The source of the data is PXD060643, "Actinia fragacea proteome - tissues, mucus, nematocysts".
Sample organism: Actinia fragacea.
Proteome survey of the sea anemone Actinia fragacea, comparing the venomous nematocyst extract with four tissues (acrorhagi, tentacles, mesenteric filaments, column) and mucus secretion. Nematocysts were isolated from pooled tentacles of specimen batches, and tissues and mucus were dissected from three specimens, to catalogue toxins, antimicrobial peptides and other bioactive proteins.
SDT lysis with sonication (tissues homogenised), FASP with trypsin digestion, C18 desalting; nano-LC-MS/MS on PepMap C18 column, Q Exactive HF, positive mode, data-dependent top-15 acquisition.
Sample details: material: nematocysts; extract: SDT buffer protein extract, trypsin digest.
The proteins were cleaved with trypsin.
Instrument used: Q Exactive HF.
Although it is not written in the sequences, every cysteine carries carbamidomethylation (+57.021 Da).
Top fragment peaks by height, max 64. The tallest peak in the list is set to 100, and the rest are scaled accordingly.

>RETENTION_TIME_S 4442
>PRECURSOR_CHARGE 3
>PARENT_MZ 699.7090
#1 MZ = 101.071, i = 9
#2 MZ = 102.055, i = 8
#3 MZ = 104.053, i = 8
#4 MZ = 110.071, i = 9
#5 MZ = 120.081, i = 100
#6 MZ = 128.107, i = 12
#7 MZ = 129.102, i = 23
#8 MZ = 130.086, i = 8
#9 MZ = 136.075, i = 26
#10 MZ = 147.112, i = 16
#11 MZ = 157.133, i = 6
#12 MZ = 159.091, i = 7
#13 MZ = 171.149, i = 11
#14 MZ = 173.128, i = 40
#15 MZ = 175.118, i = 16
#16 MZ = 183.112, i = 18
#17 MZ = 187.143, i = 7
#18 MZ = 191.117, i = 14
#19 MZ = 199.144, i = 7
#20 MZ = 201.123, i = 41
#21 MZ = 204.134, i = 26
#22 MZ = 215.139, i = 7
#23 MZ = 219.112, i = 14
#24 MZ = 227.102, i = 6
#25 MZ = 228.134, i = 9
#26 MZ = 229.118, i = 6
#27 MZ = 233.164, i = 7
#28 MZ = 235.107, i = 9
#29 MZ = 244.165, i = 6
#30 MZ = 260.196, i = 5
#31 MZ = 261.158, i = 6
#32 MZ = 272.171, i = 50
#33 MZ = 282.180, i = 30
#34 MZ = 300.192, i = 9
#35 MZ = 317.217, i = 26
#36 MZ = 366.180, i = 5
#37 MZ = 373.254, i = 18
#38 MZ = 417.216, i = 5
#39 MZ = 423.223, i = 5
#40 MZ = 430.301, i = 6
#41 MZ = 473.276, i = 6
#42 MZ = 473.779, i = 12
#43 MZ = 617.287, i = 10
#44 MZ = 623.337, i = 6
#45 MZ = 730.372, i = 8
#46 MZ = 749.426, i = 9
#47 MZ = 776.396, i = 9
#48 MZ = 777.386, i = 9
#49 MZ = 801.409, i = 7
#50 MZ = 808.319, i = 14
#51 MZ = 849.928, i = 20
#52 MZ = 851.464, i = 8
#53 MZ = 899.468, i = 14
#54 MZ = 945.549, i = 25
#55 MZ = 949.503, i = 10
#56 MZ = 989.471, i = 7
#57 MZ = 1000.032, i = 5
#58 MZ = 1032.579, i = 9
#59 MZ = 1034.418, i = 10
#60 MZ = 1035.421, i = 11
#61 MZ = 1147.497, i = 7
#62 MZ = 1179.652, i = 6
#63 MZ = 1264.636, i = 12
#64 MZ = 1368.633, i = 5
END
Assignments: y1 (147.112), y2 (204.134), y3 (317.217), y4 (430.301), y9 (989.471), y11 (1264.636), y14++ (776.396), y15++ (849.928), y16++ (899.468), b2 (201.123), b3 (300.192), y1-H2O (129.102), y1-NH3 (130.086), b2-H2O (183.112), b3-H2O (282.180), a2 (173.128), int(VV-CO) (171.149), int(VV) (199.144), int(FS) (235.107), F immonium (120.081)
Proposed sequence: VTVVFSTVFKDDDDVIIGK [0.99]
Mods: none; Chemical formula: C96H153N21O31; Theoretical neutral mass: 2096.1041 Da; Explained intensity: 49%; Backbone bonds with an ion: 10 of 18; Observed mass: 2096.105 Da
Likely co-fragmented peptide: SYFSHDAPEIVVQSLFEK/3 at m/z 699.35, with y3 (423.223), y5 (623.337), b7 (808.319), b9 (1034.418), b10 (1147.497)